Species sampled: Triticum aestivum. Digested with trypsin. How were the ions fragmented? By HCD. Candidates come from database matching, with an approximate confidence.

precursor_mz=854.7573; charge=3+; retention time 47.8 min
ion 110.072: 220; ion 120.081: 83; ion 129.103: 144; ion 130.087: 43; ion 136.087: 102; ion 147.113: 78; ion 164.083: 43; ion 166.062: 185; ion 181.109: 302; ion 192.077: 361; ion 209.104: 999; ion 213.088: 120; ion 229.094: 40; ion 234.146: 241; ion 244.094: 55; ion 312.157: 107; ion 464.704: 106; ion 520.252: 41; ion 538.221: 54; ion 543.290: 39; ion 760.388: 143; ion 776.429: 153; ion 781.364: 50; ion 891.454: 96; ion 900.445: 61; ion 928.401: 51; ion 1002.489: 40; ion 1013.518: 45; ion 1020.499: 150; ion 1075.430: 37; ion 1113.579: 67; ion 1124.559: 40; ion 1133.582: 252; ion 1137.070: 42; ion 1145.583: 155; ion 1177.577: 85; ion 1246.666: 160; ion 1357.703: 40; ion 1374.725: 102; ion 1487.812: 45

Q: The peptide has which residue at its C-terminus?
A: Lysine (K)

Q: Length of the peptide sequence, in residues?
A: Length: 22 residues.

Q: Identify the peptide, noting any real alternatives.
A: AHPDVFNM[+15.9949]M[+15.9949]LQILEDGRLTDSK
P(correct): 0.90

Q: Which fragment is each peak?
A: 110.07 imm(H), 120.08 imm(F), 129.10 y1-H2O, 130.09 y1-NH3, 147.11 y1, 181.11 a2, 209.10 b2, 213.09 int(PD), 234.15 y2, 312.16 int(PDV), 464.70 b8²⁺, 520.25 b5, 538.22 b9²⁺, 776.43 y7, 781.36 b7, 891.45 y8, 928.40 b8, 1002.49 y9-H2O, 1020.50 y9, 1075.43 b9, 1133.58 y10, 1145.58 y20-CH4SO²⁺, 1177.58 y20²⁺, 1246.67 y11, 1357.70 y12-NH3, 1374.73 y12, 1487.81 y13

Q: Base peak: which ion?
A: Ion b2 is the peak at m/z 209.104: the first 2 residues (AH), charge 1+.

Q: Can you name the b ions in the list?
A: b2, b5, b7, b8 and b9.